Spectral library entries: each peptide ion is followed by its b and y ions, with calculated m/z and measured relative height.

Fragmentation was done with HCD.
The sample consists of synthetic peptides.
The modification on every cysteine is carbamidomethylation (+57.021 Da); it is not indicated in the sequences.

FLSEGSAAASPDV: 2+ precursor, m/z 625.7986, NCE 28
118.086	5	y1
233.113	9	y2
261.160	9	b2
330.166	100	y3
348.192	2	b3
417.198	28	y4
488.235	3	y5
534.256	2	b5
559.272	2	y6
630.309	2	y7
692.325	4	b7
763.362	5	b8
834.399	7	b9
921.431	9	b10
1133.511	2	b12

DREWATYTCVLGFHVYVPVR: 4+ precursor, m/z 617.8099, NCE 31
175.119	28	y1
186.124	2	y3 2+
272.135	2	b2
371.240	49	y3
380.175	14	b6 2+
401.178	9	b3
435.253	36	y7 2+
461.706	2	b7 2+
470.309	22	y4
482.596	7	y12 3+
508.787	10	y8 2+
512.230	11	b8 2+
516.278	7	y13 3+
537.298	50	y9 2+
587.257	21	b4
593.840	100	y10 2+
633.372	86	y5
643.374	68	y11 2+
658.294	61	b5
723.390	93	y12 2+
732.440	54	y6
759.342	83	b6
773.914	73	y13 2+
855.445	13	y14 2+
869.499	36	y7
905.969	4	y15 2+
922.405	38	b7
1023.453	10	b8
1073.589	28	y9
1183.484	6	b9
1186.673	17	y10

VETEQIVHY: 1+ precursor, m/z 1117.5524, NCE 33
229.118	11	b2
319.140	100	y2
330.166	10	b3
418.208	36	y3
459.209	14	b4
531.293	9	y4
587.267	46	b5
659.351	5	y5
700.351	43	b6
788.394	3	y6
799.420	12	b7
889.441	7	y7
936.479	19	b8

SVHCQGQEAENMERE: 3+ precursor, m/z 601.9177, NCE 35
148.060	3	y1
187.108	5	b2
304.162	32	y2
306.632	2	b5 2+
324.167	27	b3
335.142	22	b6 2+
399.172	9	b7 2+
433.204	33	y3
463.693	11	b8 2+
484.197	18	b4
499.211	2	b9 2+
564.245	43	y4
612.256	27	b5
669.277	26	b6
678.288	100	y5
797.336	32	b7
807.330	77	y6
809.323	8	y13 2+
878.367	55	y7
926.378	20	b8
997.416	8	b9
1007.410	27	y8
1126.458	1	b10
1192.490	1	y10

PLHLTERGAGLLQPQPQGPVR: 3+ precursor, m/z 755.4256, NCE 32
175.119	19	y1
211.144	8	b2
327.190	5	y6 2+
348.203	13	b3
428.262	8	y4
439.746	10	y8 2+
516.783	12	b10 2+
573.325	20	b11 2+
629.867	12	b12 2+
653.373	59	y6
693.896	22	b13 2+
781.432	9	y7
878.484	100	y8
902.495	16	y17 2+
959.037	47	y18 2+
1027.566	27	y19 2+
1258.727	8	b12
1386.785	13	b13

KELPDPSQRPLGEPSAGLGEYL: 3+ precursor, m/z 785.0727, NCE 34
132.102	35	y1
258.145	11	b2
295.165	100	y2
371.229	49	b3
583.309	53	b5
724.381	44	b13 2+
772.907	6	b14 2+
816.423	13	b15 2+
851.942	8	b16 2+
880.452	81	b17 2+
936.994	15	b18 2+
965.505	23	b19 2+
1030.026	34	b20 2+

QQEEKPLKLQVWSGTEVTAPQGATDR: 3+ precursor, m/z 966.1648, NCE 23
175.119	13	y1
257.124	11	b2
372.685	9	y7 2+
391.194	4	y3
462.231	3	y4
515.210	8	b4
519.252	7	y5
643.305	5	b5
647.311	5	y6
661.377	7	b11 2+
744.363	100	y7
754.417	12	b12 2+
788.374	6	y15 2+
797.933	11	b13 2+
815.401	47	y8
826.444	5	b14 2+
853.441	5	b7
876.968	10	b15 2+
901.937	3	y17 2+
916.448	81	y9
941.489	21	b16 2+
991.023	28	b17 2+
1015.517	39	y10
1041.547	9	b18 2+
1077.066	24	b19 2+
1127.595	19	y21 2+
1144.559	20	y11
1245.607	12	y12
1302.628	29	y13
1320.685	8	y24 2+
1321.747	9	b11
1389.661	35	y14
1575.740	17	y15
1674.808	6	y16

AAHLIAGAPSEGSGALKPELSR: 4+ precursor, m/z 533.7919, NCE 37
143.081	1	b2
175.119	6	y1
262.151	2	y2
280.140	34	b3
301.169	12	y5 2+
317.687	1	b7 2+
375.235	9	y3
393.224	31	b4
401.732	1	b9 2+
421.758	1	y7 2+
445.248	1	b10 2+
457.277	2	y8 2+
476.588	15	y14 3+
485.788	9	y9 2+
504.278	6	y4
506.309	15	b5
529.304	7	y10 2+
538.280	1	b12 2+
557.814	27	y11 2+
577.346	9	b6
601.330	100	y5
622.336	16	y12 2+
634.367	30	b7
665.852	33	y13 2+
705.404	28	b8
714.378	14	y14 2+
729.425	22	y6
842.509	12	y7
913.547	4	y8
970.568	6	y9
1057.600	2	y10
1114.621	6	y11
1243.664	1	y12
1330.696	2	y13

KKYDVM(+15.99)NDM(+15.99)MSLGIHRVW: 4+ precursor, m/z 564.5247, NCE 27
129.102	52	b2 2+
205.097	100	y1
257.197	5	b2
299.166	17	y4 2+
317.682	2	b5 2+
384.219	9	y6 2+
391.199	4	b6 2+
420.261	4	b3
440.761	4	y7 2+
454.222	5	y11 3+
460.267	12	y3
484.277	7	y8 2+
505.734	7	b8 2+
535.287	13	b4
541.248	4	y13 3+
549.797	14	y9 2+
579.252	9	b9 2+
597.326	29	y4
623.315	11	y10 2+
634.356	12	b5
680.829	5	y11 2+
737.850	14	y12 2+
767.431	21	y6
880.515	7	y7

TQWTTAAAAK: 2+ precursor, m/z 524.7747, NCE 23
147.113	1	y1
218.150	1	y2
230.114	60	b2
289.187	1	y3
360.224	1	y4
410.222	3	y8 2+
416.193	6	b3
431.261	2	y5
474.251	3	y9 2+
517.241	2	b4
532.309	6	y6
633.357	19	y7
819.436	100	y8
831.400	1	b8

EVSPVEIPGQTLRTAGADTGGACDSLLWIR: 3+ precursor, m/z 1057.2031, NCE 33
175.119	11	y1
229.118	9	b2
288.203	3	y2
294.187	1	y4 2+
316.150	4	b3
413.203	23	b4
474.282	4	y3
512.271	2	b5
587.366	2	y4
624.314	1	y11 2+
641.314	4	b6
754.398	5	b7
754.409	5	b14 2+
787.482	19	y6
902.509	2	y7
960.473	1	y18 2+
1017.015	1	y19 2+
1062.540	3	y8
1067.539	4	y20 2+
1131.568	1	y21 2+
1133.577	2	y9
1160.079	3	y22 2+
1190.599	3	y10
1208.605	100	y23 2+
1247.620	3	y11
1265.148	14	y24 2+
1329.669	16	y25 2+
1348.663	11	b27 2+
1348.668	11	y12
1379.203	4	y26 2+
1427.729	11	y27 2+
1463.695	2	y13
1471.245	5	y28 2+

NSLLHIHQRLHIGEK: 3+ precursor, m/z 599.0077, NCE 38
147.113	100	y1
202.082	66	b2
276.155	19	y2
315.166	58	b3
333.177	66	y3
428.250	10	b4
446.261	29	y4
490.785	12	y8 2+
550.310	11	b9 2+
559.315	57	y9 2+
565.309	15	b5
583.320	17	y5
615.857	51	y10 2+
675.381	22	b11 2+
684.386	83	y11 2+
740.928	39	y12 2+
797.470	14	y13 2+
840.986	17	y14 2+
852.505	20	y7
943.511	10	b8
980.564	22	y8
1099.612	17	b9
1117.623	67	y9
1230.707	31	y10

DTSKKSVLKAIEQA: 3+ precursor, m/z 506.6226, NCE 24
217.082	10	b2
218.114	13	y2
324.172	1	b6 2+
347.156	3	y3
373.706	4	b7 2+
430.248	3	b8 2+
494.295	6	b9 2+
529.814	9	b10 2+
560.304	4	b5
586.356	35	b11 2+
607.877	2	y11 2+
647.336	2	b6
650.877	100	b12 2+
651.393	74	y12 2+
714.906	71	b13 2+
746.404	2	b7
772.456	2	y7
859.488	4	b8

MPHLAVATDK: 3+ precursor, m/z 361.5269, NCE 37
147.113	99	y1
183.583	1	b3 2+
229.101	1	b2
240.125	3	b4 2+
262.140	100	y2
267.150	1	y5 2+
363.187	81	y3
366.159	68	b3
427.740	12	y8 2+
434.225	73	y4
476.267	1	y9 2+
479.243	15	b4
533.293	24	y5
550.281	10	b5
604.330	29	y6
649.349	1	b6
717.414	21	y7
854.473	3	y8